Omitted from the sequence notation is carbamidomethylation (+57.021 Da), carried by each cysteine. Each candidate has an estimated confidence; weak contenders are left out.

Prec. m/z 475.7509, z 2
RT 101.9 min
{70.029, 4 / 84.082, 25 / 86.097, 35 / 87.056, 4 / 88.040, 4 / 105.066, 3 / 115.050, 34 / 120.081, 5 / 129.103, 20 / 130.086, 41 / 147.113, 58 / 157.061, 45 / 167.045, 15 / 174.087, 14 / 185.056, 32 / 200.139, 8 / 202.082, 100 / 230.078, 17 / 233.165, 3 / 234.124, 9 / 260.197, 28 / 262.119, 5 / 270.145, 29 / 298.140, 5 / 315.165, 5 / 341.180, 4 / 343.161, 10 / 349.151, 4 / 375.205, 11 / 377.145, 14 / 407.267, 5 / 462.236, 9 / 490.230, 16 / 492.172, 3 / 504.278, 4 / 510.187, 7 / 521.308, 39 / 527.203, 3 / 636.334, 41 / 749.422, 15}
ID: SNLDNFIK (99%)
Modifications: none | Intensity explained: 77% | Measured neutral mass: 949.487 Da
Peak labels: y1+ (147.113) | y2+ (260.197) | y3+ (407.267) | y4+ (521.308) | y5+ (636.334) | y6+ (749.422) | b2+ (202.082) | b3+ (315.165) | y1-H2O+ (129.103) | y1-NH3+ (130.086) | y4-NH3+ (504.278) | b2-NH3+ (185.056) | b3-NH3+ (298.140) | a2+ (174.087) | int. DN (230.078) | int. NF-CO (234.124) | int. NF (262.119) | int. NLD (343.161) | int. NFI (375.205) | int. DNF (377.145) | int. LDNF (490.230) | Imm-K-NH3 (84.082) | Imm-L/I (86.097) | Imm-N (87.056) | Imm-D (88.040) | Imm-F (120.081)

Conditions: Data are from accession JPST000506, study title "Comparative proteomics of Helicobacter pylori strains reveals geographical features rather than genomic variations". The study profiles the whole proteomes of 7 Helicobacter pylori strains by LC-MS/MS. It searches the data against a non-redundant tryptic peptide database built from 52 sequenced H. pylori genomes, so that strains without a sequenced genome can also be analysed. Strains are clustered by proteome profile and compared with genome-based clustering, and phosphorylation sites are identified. Experimental condition: organism: Helicobacter pylori. Proteolysis was carried out with trypsin.